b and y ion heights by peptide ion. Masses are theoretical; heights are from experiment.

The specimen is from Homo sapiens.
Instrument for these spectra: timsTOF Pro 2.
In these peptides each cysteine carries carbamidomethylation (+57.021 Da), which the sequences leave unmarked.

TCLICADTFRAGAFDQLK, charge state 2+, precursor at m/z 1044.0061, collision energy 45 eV
(375.170, 483) (b3+)
(388.255, 999) (y3+)
(648.284, 709) (b5+)
(719.321, 500) (b6+)
(834.348, 548) (b7+)
(849.446, 419) (y8+)
(935.396, 758) (b8+)
(1005.548, 491) (y9+)
(1253.664, 620) (y11+)
(1366.624, 354) (b12+)

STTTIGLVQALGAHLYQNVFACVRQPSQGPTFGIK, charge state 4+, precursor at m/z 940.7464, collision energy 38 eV
(290.135, 304) (b3+)
(391.182, 735) (b4+)
(504.266, 999) (b5+)
(561.288, 520) (b6+)
(658.359, 153) (y12++)
(674.372, 259) (b7+)
(719.409, 185) (y7+)
(732.414, 222) (b15++)
(773.440, 161) (b8+)
(813.946, 214) (b16++)
(823.428, 349) (y15++)
(847.467, 312) (y8+)
(877.975, 248) (b17++)
(896.962, 473) (y16++)
(901.499, 137) (b9+)
(934.997, 336) (b18++)
(946.496, 79) (y17++)
(972.536, 439) (b10+)
(984.531, 595) (b19++)
(1003.517, 238) (y18++)
(1031.552, 116) (y10+)
(1067.547, 402) (y19++)
(1085.620, 87) (b11+)
(1149.078, 404) (y20++)
(1159.611, 436) (y11+)
(1205.620, 164) (y21++)
(1274.150, 370) (y22++)
(1309.668, 140) (y23++)
(1315.712, 26) (y12+)
(1338.179, 325) (y24++)
(1394.721, 246) (y25++)
(1494.269, 159) (y27++)
(1626.885, 108) (b16+)

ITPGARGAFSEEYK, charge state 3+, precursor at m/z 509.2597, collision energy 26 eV
(310.176, 175) (y2+)
(579.283, 216) (y10++)
(607.794, 393) (y11++)
(608.801, 253) (b12++)
(655.293, 62) (y5+)
(656.320, 999) (y12++)
(690.333, 206) (b13++)
(706.844, 189) (y13++)
(873.399, 78) (y7+)
(930.420, 169) (y8+)

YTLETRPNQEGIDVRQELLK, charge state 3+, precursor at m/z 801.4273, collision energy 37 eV
(260.197, 726) (y2+)
(265.118, 590) (b2+)
(443.279, 999) (y7++)
(500.793, 824) (y8++)
(552.278, 681) (b9++)
(585.846, 967) (y10++)
(608.293, 726) (b5+)
(630.382, 195) (y5+)
(645.310, 779) (b11++)
(650.367, 902) (y11++)
(701.852, 539) (b12++)
(714.396, 551) (y12++)
(764.394, 78) (b6+)
(771.418, 616) (y13++)
(808.899, 467) (b14++)
(819.944, 513) (y14++)
(885.552, 370) (y7+)
(948.518, 668) (y16++)
(975.489, 500) (b8+)
(1000.579, 448) (y8+)
(1013.040, 246) (y17++)
(1015.500, 642) (b17++)
(1069.582, 363) (y18++)
(1072.043, 954) (b18++)
(1103.548, 791) (b9+)
(1120.106, 700) (y19++)
(1128.585, 688) (b19++)
(1517.723, 370) (b13+)

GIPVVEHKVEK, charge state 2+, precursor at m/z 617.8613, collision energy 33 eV
(503.319, 520) (y4+)
(640.378, 999) (y5+)
(769.420, 638) (y6+)
(868.489, 789) (y7+)
(959.567, 646) (b9+)
(967.557, 798) (y8+)
(1064.610, 999) (y9+)

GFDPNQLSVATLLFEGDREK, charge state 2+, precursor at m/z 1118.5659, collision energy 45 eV
(320.124, 391) (b3+)
(432.257, 898) (y3+)
(733.348, 999) (y6+)
(772.362, 594) (b7+)
(880.416, 384) (y7+)
(958.463, 572) (b9+)
(993.500, 282) (y8+)
(1029.500, 586) (b10+)
(1278.669, 384) (y11+)
(1464.769, 760) (y13+)

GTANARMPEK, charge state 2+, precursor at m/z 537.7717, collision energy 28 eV
(276.155, 676) (y2+)
(373.208, 637) (y3+)
(571.295, 774) (b6+)
(660.350, 999) (y5+)
(702.335, 891) (b7+)
(731.387, 421) (y6+)
(845.430, 490) (y7+)
(916.467, 803) (y8+)
(928.431, 676) (b9+)

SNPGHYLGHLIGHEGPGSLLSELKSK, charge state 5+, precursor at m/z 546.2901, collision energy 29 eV
(362.240, 217) (y3+)
(475.324, 521) (y4+)
(482.225, 552) (b9++)
(531.314, 182) (y10++)
(604.366, 413) (y5+)
(608.351, 56) (y12++)
(672.872, 460) (y13++)
(691.398, 999) (y6+)
(741.402, 369) (y14++)
(769.912, 643) (y15++)
(785.381, 465) (b15++)
(804.483, 573) (y7+)
(826.454, 560) (y16++)
(882.996, 491) (y17++)
(917.567, 369) (y8+)
(951.526, 321) (y18++)
(962.477, 217) (b19++)
(1004.599, 430) (y9+)
(1019.019, 109) (b20++)